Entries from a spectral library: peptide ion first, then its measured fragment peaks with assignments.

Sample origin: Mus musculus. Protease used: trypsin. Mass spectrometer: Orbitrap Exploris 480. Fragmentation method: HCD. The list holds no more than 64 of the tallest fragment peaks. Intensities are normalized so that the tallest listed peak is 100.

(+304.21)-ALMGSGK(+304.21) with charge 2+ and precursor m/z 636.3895
173.151 (6)
179.171 (4)
230.172 (45)
233.182 (11)
248.196 (13)
304.232 (5)
305.216 (37) = whole tag
322.243 (18)
348.258 (15) = a1
376.254 (76) = b1
378.732 (53)
388.290 (14)
418.235 (9)
419.260 (39)
424.291 (5)
427.241 (30)
451.322 (33) = y1
452.286 (10)
461.307 (5)
461.344 (9) = a2
489.339 (50) = b2
498.280 (9)
498.777 (23)
500.282 (17)
500.784 (26)
501.787 (38)
508.345 (25) = y2
509.269 (11)
539.319 (9)
578.294 (10)
581.302 (6)
582.306 (7)
583.309 (12)
584.314 (16)
587.367 (6)
587.859 (31)
595.377 (18) = y3
599.329 (5)
601.336 (6)
620.381 (30) = b3
622.301 (4)
652.399 (41) = y4
677.401 (15) = b4
733.457 (16)
736.438 (5) = a5
738.444 (4)
741.412 (5)
756.456 (25)
764.436 (12) = b5
783.440 (46) = y5
820.489 (7)
821.456 (10) = b6
886.482 (4)
896.526 (28) = y6
967.563 (15)
1042.604 (12)
1086.630 (5)
1098.637 (7)
1109.646 (16)
1110.635 (35)
1111.635 (41)
1114.644 (56)
1115.647 (76)
1116.652 (100)
Confidence: 90%
Alternative assignments: (+304.21)-AIMGSGK(+304.21) [10%]